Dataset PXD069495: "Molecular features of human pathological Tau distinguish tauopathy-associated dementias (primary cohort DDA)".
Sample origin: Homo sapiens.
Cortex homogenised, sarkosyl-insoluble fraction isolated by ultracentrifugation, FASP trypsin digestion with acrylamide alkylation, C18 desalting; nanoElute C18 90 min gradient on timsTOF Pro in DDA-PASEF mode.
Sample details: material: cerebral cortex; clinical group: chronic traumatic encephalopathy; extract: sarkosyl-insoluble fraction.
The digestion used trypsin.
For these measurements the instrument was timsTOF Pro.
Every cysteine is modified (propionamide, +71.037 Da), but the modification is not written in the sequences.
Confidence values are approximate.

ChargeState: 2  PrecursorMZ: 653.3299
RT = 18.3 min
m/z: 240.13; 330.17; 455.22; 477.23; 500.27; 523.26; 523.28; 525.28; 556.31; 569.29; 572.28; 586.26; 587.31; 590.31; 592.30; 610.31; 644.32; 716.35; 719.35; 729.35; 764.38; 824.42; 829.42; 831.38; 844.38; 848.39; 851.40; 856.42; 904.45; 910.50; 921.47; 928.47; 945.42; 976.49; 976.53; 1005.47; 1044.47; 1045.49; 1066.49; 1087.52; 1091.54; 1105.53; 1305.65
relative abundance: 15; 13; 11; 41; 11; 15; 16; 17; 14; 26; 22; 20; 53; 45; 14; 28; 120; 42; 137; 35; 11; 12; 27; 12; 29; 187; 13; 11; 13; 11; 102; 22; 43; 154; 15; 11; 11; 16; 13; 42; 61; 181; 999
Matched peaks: b3+ at 330.17 | y3+ at 477.23 | int(LEKE) at 500.27 | b5-H2O+ at 569.29 | b5+ at 587.31 | y4+ at 590.31 | prec-H2O++ at 644.32 | b6+ at 716.35 | y5+ at 719.35 | b7+ at 829.42 | y6-NH3+ at 831.38 | y6+ at 848.39 | y7+ at 976.49 | y8-H2O+ at 1087.52 | y8+ at 1105.53 | prec+ at 1305.65
Candidate sequences:
* SLEKEELCQR | 0.99
Matched intensity: 78%
Bonds covered: 6 of 9
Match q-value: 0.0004
Source protein: Intersectin-2 (ITSN2, Q9NZM3)
Location: 585-594
Organism: Homo sapiens
Observed mass: 1304.645 Da
Order not fixed by the main ion series: S1-L2, C8-R10